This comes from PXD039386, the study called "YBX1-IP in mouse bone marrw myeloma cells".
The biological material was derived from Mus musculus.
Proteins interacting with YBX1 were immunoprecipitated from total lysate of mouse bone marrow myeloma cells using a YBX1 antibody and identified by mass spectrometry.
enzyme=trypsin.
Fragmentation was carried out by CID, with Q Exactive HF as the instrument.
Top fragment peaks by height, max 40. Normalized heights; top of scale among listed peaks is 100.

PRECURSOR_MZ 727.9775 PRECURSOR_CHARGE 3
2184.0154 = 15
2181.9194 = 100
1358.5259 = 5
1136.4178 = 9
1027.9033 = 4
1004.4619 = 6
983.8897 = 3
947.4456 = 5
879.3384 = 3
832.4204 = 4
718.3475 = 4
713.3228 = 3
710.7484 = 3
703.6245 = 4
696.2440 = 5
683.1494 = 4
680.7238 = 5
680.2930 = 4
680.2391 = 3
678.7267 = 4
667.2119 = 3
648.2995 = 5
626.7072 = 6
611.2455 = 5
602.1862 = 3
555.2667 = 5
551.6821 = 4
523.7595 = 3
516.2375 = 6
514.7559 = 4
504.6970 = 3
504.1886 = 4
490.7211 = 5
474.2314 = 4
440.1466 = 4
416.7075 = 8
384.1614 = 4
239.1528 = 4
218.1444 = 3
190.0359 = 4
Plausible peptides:
1. [Carbamidomethyl]-KGTGDC[Carbamidomethyl]SDEEVDGKADGADAK, probability 0.20
2. K[Carbamidomethyl]GTGDC[Carbamidomethyl]SDEEVDGKADGADAK, probability 0.10
Localization is not certain.
Explained peaks (first sequence): y9 at 832.4204, y9++ at 416.7075, y10 at 947.4456, y10++ at 474.2314, y11++ at 523.7595, b5 at 516.2375, b9++ at 504.1886, b10 at 1136.4178, y11-H2O++ at 514.7559, p at 2181.9194